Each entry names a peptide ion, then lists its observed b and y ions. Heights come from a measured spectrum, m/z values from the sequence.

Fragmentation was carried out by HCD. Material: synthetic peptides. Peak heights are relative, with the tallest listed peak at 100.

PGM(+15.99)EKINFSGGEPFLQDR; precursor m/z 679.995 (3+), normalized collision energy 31
  155.0815 = 10 = b2
  175.1190 = 24 = y1
  266.1479 = 3 = y4^2
  290.1459 = 6 = y2
  302.1169 = 6 = b3
  388.2085 = 64 = y6^2
  393.6944 = 4 = b7^2
  418.2045 = 13 = y3
  431.1595 = 4 = b4
  510.7446 = 9 = b9^2
  531.2885 = 19 = y4
  559.2545 = 12 = b5
  567.7661 = 9 = b11^2
  632.2874 = 15 = b12^2
  678.3569 = 20 = y5
  775.4097 = 100 = y6
  786.3815 = 6 = b7
  904.4523 = 8 = y7
  961.4738 = 11 = y8
  1018.4952 = 28 = y9
  1020.4819 = 6 = b9
  1105.5272 = 15 = y10
  1263.5674 = 8 = b12

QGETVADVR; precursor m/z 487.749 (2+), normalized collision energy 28
  175.1190 = 10 = y1
  186.0873 = 7 = b2
  274.1874 = 35 = y2
  280.1635 = 3 = y5^2
  315.1299 = 8 = b3
  330.6874 = 2 = y6^2
  389.2143 = 18 = y3
  395.2087 = 1 = y7^2
  416.1776 = 1 = b4
  460.2514 = 100 = y4
  559.3198 = 32 = y5
  660.3675 = 32 = y6
  701.3101 = 1 = b7
  789.4101 = 20 = y7
  846.4316 = 14 = y8

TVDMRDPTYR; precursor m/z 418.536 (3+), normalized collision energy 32
  175.1190 = 24 = y1
  201.1234 = 8 = b2
  220.1186 = 2 = y3^2
  268.6450 = 1 = y4^2
  316.1503 = 1 = b3
  338.1823 = 3 = y2
  404.2090 = 3 = y6^2
  439.2299 = 3 = y3
  469.7293 = 100 = y7^2
  527.2427 = 83 = y8^2
  536.2827 = 73 = y4
  576.7770 = 13 = y9^2
  651.3097 = 7 = y5
  718.3188 = 1 = b6
  815.3716 = 1 = b7

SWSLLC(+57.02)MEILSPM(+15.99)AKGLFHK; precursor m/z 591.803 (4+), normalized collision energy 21
  147.1128 = 6 = y1
  201.1201 = 11 = y5^3
  274.1186 = 19 = b2
  453.2602 = 7 = y12^3
  474.2347 = 6 = b4
  522.7866 = 24 = y9^2
  539.9546 = 6 = y14^3
  566.3026 = 70 = y10^2
  587.3188 = 45 = b5
  593.2981 = 8 = y15^3
  622.8446 = 100 = y11^2
  679.3867 = 58 = y12^2
  697.6982 = 25 = y18^3
  743.9080 = 39 = y13^2
  747.3494 = 16 = b6
  809.4282 = 22 = y14^2
  878.3899 = 6 = b7
  889.4435 = 11 = y15^2
  945.9855 = 8 = y16^2
  1007.4325 = 25 = b8

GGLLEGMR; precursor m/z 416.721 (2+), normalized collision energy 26
  115.0502 = 1 = b2
  175.1190 = 27 = y1
  228.1343 = 34 = b3
  303.1574 = 7 = y5^2
  306.1594 = 2 = y2
  341.2183 = 5 = b4
  359.6995 = 2 = y6^2
  363.1809 = 47 = y3
  492.2235 = 100 = y4
  605.3076 = 87 = y5
  718.3916 = 8 = y6